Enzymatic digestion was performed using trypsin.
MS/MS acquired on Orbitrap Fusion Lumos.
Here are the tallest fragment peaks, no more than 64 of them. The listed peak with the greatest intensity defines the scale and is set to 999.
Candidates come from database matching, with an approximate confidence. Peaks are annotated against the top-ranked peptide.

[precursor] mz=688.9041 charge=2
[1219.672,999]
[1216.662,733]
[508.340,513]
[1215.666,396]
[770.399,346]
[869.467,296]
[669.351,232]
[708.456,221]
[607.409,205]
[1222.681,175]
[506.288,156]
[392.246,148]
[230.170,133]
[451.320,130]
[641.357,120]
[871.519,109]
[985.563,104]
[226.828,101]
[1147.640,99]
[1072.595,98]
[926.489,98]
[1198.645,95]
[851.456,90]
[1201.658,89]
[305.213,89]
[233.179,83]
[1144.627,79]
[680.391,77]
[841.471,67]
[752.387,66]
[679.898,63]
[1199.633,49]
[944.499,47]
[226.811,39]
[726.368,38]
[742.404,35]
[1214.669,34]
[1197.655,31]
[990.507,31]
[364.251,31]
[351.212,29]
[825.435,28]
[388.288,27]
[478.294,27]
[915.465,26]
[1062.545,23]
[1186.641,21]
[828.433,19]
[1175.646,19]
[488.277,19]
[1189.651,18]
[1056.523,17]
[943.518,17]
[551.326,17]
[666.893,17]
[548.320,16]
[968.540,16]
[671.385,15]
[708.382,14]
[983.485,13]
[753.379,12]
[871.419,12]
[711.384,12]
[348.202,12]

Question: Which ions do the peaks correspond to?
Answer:
508.340  y2
770.399  b4
869.467  b5
669.351  b3
708.456  y4
607.409  y3
506.288  b2
392.246  b1
451.320  y1
641.357  a3
871.519  y5
985.563  y6
926.489  b6
851.456  b5-H2O
305.213  whole tag
680.391  precursor-NH3++
841.471  a5
752.387  b4-H2O
679.898  precursor-H2O++
742.404  a4
364.251  a1
478.294  a2
488.277  b2-H2O
968.540  y6-NH3
753.379  b4-NH3

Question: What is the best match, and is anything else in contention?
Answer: (+304.21)-SNYTVGK(+304.21), almost certain, 99%

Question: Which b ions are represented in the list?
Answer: b1, b2, b3, b4, b5 and b6.

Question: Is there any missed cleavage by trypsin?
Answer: The peptide contains none.